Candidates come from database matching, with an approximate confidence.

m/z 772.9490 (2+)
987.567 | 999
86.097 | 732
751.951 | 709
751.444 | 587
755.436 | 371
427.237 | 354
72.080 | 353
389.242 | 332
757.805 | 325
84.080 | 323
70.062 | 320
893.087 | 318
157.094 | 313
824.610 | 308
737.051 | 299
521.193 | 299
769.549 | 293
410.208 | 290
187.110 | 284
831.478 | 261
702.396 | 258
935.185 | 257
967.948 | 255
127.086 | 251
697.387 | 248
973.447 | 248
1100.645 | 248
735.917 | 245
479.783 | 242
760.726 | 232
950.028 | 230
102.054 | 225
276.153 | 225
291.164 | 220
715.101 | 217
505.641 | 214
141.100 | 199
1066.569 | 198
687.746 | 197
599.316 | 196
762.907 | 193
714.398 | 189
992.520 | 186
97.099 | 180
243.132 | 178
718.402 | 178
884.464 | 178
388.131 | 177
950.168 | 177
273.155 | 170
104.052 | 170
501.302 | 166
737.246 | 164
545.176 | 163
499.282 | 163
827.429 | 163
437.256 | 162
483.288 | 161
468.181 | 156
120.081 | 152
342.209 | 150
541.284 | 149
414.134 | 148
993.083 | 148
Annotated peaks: 987.567 y9, 86.097 immonium L/I, 427.237 b4-H2O, 72.080 immonium V, 389.242 y3, 84.080 immonium K-NH3, 187.110 b2, 831.478 y7, 697.387 b7-NH3, 1100.645 y10, 102.054 immonium E, 276.153 y2, 714.398 y13-H2O++, 718.402 y6
Call: VSSK(carb)IGVIESLLEK (confidence 0.90)
Formula: C68H121N17O23; Theoretical neutral mass: 1543.8821 Da; Precursor mass error: +0.9 ppm; Bonds covered: 7 of 13; Residues the ladder does not order: V1-S2, S3-K4, G6-V7, E9-L11, E13-K14

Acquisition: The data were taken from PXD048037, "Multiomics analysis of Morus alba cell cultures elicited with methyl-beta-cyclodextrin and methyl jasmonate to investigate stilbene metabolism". The sample derives from Morus alba. The sample: material: suspension culture cells; extract: total protein, phenol extraction, tryptic digest. The digest was prepared with trypsin. Mass spectrometer: 6550 iFunnel Q-TOF LC/MS. Fragmentation method: CID.